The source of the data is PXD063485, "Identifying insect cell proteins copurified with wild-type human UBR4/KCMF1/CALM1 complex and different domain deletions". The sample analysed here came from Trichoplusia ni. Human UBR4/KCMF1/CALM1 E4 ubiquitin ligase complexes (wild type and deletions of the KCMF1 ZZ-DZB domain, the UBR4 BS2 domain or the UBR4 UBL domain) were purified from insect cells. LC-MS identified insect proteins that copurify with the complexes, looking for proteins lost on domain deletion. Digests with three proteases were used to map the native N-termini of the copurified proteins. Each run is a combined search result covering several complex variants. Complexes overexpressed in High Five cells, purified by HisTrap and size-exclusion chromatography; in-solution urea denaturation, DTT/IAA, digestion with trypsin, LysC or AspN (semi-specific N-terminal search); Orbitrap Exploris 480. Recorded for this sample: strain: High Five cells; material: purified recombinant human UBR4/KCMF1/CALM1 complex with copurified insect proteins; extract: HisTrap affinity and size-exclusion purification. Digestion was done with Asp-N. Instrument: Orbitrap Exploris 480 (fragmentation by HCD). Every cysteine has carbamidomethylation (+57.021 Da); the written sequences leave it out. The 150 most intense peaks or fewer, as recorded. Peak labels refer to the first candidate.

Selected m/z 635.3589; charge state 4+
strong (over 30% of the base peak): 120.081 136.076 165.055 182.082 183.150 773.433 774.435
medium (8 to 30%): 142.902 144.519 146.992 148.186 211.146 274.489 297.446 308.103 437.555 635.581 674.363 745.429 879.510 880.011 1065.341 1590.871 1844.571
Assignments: 182.082: y1 +Y | 674.363: b6 | 773.433: b7 +V | 879.510: b16^2 | 183.150: PL-CO internal | 211.146: PL internal | 120.081: F immonium | 136.076: Y immonium | 774.435: b7 iso1 | 880.011: b16^2 iso1
Rank 1: DRALFAVPKNYKLVAAPLFELY (prob. 60%)